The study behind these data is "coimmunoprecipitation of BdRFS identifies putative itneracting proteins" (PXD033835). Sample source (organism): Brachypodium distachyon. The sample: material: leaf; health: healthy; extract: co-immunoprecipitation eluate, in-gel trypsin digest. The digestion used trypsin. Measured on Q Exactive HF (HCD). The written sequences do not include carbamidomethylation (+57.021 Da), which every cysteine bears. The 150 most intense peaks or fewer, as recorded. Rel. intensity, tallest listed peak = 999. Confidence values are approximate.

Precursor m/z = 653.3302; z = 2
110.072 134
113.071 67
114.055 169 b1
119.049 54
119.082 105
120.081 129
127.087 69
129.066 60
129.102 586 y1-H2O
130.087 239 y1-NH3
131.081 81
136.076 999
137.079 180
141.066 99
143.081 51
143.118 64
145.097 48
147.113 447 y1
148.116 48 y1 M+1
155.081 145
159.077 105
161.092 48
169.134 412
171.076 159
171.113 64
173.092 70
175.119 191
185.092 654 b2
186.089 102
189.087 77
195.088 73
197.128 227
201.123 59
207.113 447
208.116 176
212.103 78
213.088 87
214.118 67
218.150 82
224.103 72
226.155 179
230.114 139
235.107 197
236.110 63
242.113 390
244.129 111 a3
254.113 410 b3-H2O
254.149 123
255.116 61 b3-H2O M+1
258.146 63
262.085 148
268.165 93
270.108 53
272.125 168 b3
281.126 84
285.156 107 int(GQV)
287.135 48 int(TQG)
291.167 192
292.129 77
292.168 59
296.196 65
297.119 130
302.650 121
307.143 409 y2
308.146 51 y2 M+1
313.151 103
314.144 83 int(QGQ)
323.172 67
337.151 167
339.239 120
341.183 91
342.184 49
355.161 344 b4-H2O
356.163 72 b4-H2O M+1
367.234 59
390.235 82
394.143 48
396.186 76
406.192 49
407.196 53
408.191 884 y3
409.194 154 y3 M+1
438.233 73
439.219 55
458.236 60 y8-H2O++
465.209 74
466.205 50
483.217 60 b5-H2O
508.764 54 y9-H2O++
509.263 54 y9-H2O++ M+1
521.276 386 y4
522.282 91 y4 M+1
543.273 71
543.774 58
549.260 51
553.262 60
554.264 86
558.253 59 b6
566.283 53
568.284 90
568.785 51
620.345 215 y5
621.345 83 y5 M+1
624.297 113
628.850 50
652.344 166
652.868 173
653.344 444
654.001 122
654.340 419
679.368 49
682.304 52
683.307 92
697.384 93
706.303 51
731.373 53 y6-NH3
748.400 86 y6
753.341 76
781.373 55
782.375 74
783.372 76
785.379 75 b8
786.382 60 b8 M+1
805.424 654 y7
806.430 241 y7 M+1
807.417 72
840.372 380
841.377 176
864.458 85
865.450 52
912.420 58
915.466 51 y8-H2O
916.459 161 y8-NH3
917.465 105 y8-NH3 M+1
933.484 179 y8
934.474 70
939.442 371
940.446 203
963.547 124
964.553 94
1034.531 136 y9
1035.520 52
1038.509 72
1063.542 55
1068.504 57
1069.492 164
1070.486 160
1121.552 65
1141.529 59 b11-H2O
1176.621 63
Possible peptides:
  (ac)-AASTQGQVITCK [very high, 99%]
Modified residues: acetylation on the N-terminus
Elemental formula: C53H92N16O20S
Calculated monoisotopic mass: 1304.6395 Da
Error: +4.9 ppm
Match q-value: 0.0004
Protein: S-(hydroxymethyl)glutathione dehydrogenase (LOC100828897, I1IDV1)
Taxon: Brachypodium distachyon
Observed mass: 1304.646 Da
Residues the ladder does not order: none